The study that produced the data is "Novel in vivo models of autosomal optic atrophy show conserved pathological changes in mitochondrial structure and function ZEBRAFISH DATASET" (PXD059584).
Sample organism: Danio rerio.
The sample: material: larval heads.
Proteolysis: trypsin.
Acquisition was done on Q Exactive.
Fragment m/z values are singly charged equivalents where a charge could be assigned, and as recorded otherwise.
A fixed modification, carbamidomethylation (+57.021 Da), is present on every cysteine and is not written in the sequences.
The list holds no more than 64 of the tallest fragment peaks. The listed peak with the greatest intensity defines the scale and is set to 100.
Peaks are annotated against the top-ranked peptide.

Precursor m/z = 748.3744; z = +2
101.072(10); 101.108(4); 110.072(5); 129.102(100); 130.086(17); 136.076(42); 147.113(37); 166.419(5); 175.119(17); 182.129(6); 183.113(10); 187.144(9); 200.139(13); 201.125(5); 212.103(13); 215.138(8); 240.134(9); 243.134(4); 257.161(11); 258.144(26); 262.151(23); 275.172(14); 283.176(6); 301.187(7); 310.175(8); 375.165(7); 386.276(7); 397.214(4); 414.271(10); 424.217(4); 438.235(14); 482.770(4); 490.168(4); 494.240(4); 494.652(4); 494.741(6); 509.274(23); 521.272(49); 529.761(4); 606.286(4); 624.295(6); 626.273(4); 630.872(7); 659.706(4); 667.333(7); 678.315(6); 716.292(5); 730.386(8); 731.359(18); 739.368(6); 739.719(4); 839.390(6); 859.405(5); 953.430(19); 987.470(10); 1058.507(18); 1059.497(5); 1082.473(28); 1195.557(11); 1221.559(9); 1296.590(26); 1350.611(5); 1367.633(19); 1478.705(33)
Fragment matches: y1 +K 147.113, y2 +Q 275.172, y3 +Y 438.235, y4 +A 509.274, y5 +D 624.295, y7 +SQ 839.390, y8 +N 953.430, y9 +E 1082.473, y10 +I 1195.557, y11 +T 1296.590, y12 +A 1367.633, b2 +KA 200.139, b3 +T 301.187, b4 +I 414.271, b9 987.470, b9²⁺ 494.240, b10 +A 1058.507, b10²⁺ 529.761, b11 +Y 1221.559, y1-H2O 129.102, y1-NH3 130.086, y2-H2O 257.161, y2-NH3 258.144, y5-H2O 606.286, y12-NH3 1350.611, b2-H2O 182.129, b2-NH3 183.113, b3-H2O 283.176, a1 101.108, a4 386.276, precursor-H2O²⁺ 739.368, internal TI-CO 187.144, internal TI 215.138, internal IE 243.134, Q immonium 101.072, Y immonium 136.076
First choice: KATIENSQDAYQK, 0.99
Mods: none | Calculated mass: 1494.7314 Da | Share of listed intensity explained: 67% | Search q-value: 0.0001 | Precursor neutral mass: 1494.734 Da